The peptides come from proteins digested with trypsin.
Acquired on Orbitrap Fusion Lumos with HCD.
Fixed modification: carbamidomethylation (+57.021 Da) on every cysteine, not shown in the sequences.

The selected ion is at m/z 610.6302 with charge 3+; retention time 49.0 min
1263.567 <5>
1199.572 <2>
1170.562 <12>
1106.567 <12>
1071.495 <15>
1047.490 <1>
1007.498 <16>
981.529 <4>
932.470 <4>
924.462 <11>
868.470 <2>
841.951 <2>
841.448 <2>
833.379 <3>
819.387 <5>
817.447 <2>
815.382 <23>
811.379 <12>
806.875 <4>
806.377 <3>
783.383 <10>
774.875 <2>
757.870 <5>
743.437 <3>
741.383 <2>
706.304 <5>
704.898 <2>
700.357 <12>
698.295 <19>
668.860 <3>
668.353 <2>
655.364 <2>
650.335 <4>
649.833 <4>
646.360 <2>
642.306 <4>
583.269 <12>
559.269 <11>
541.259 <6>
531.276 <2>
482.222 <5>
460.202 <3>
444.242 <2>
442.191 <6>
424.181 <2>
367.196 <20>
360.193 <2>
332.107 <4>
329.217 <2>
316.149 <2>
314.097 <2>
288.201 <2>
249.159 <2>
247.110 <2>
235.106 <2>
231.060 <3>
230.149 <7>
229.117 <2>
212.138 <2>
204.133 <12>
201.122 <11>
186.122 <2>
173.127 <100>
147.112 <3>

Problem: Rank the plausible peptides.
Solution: SIDDTKVM(ox)LIDTDYGK
Confidence: very strong, 99%

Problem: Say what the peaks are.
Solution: y(1) (147.112); a(2) (173.127); y(2)-H2O (186.122); b(2) (201.122); y(2) (204.133); internal TK-H2O (212.138); internal ID (229.117); internal TK (230.149); internal DD (231.060); internal VM(ox) (247.110); internal DDT-H2O (314.097); b(3) (316.149); internal TKV (329.217); internal DDT (332.107); internal VM(ox)L (360.193); y(3) (367.196); internal DTKV (444.242); internal DDTK (460.202); y(4) (482.222); y(5) (583.269); b(6)-H2O (642.306); y(11)^2 (649.833); y(11)^2 M+1 (650.335); y(12)-CH4SO^2 (668.353); y(12)-CH4SO^2 M+1 (668.860); y(6) (698.295); y(12)^2 (700.357); y(13)^2 (757.870); y(14)-CH4SO^2 (783.383); y(14)-H2O^2 (806.377); y(14)-NH3^2 (806.875); y(7) (811.379); y(14)^2 (815.382); b(15)-H2O^2 (833.379); y(8) (924.462); y(9)-CH4SO (1007.498); y(9) (1071.495); y(10)-CH4SO (1106.567); y(10) (1170.562)

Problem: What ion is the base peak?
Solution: m/z 173.127 represents a(2), namely the first 2 residues (SI), charge 1+, minus CO.

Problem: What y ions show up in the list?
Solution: y1, y2, y3, y4, y5, y6, y7, y8, y9, y10, y11, y12, y13 and y14.

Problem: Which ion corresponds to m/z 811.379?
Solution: The ion observed at m/z 811.379 is y(7). It represents the last 7 residues (IDTDYGK), charge 1+.